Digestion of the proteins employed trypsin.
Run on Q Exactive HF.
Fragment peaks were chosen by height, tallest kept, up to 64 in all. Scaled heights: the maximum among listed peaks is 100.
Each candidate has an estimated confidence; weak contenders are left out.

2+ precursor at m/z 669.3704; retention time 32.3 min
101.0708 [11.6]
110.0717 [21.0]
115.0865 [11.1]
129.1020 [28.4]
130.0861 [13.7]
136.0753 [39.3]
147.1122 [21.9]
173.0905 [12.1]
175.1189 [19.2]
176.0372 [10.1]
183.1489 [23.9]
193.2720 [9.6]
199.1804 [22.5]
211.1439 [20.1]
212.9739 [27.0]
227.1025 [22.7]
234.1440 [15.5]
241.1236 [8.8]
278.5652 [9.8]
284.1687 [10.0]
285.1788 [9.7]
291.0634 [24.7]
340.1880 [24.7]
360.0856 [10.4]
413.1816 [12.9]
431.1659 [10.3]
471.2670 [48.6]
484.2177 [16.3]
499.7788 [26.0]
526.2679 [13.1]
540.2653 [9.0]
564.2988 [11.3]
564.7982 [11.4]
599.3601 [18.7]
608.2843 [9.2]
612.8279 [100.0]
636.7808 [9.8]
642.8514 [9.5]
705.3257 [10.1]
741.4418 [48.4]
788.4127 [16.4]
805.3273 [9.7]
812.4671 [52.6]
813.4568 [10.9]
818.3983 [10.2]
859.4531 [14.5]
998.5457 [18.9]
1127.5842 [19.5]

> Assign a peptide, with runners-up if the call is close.
LPEWAAAKPAQR (almost certain, 99%)

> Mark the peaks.
y1 +R at 175.12, y4 +PAQ at 471.27, y5 +K at 599.36, y7 +AA at 741.44, y8 +A at 812.47, y9 +W at 998.55, y9(2+) at 499.78, y10 +E at 1127.58, y10(2+) at 564.30, y11(2+) +P at 612.83, b2 +LP at 211.14, b3 +E at 340.19, b4 +W at 526.27, a2 at 183.15, int(PE) at 227.10, int(PEW) at 413.18, int(PEWA) at 484.22, imm. Q at 101.07, y10(2+) isotope at 564.80